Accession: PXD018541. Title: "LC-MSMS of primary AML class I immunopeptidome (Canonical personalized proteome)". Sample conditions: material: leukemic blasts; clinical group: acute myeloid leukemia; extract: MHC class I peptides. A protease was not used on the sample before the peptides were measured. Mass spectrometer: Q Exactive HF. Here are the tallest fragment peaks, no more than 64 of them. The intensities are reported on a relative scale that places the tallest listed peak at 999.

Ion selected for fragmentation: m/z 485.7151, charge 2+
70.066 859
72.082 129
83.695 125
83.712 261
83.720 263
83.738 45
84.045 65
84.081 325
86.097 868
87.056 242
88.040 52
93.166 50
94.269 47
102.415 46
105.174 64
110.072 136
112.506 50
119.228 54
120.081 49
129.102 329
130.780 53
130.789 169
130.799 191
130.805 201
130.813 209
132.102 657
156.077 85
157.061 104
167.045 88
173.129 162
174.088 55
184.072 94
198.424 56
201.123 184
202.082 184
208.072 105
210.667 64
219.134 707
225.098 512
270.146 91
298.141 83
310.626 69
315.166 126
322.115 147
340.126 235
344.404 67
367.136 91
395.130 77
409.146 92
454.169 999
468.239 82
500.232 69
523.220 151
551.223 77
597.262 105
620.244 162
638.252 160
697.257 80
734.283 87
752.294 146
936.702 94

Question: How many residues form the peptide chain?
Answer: The peptide is 9 residues long.

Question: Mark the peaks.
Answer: {"y(1) +L": 132.102, "y(2) +S": 219.134, "b(2) +SH": 225.098, "b(3) +D": 340.126, "b(4) +N": 454.169, "b(5) +P": 551.223, "b(6) +S": 638.252, "b(7) +N": 752.294, "y(2)-H2O": 201.123, "y(3)-H2O": 315.166, "y(5)-NH3": 500.232, "b(3)-H2O": 322.115, "b(6)-H2O": 620.244, "b(6)-H2O^2": 310.626, "b(7)-H2O": 734.283, "internal SN-CO": 174.088, "internal SN-H2O": 184.072, "internal SN": 202.082, "internal HDN": 367.136, "immonium P": 70.066, "immonium L/I": 86.097, "immonium N": 87.056, "immonium D": 88.040, "immonium H": 110.072}

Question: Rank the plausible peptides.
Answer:
1. SHDNPSNSL (99%)

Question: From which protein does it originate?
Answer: Microcephalin (MCPH1, Q8NEM0), residues 201 to 209.

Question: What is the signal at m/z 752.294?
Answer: The ion b(7) accounts for m/z 752.294: the first 7 residues (SHDNPSN), charge 1+.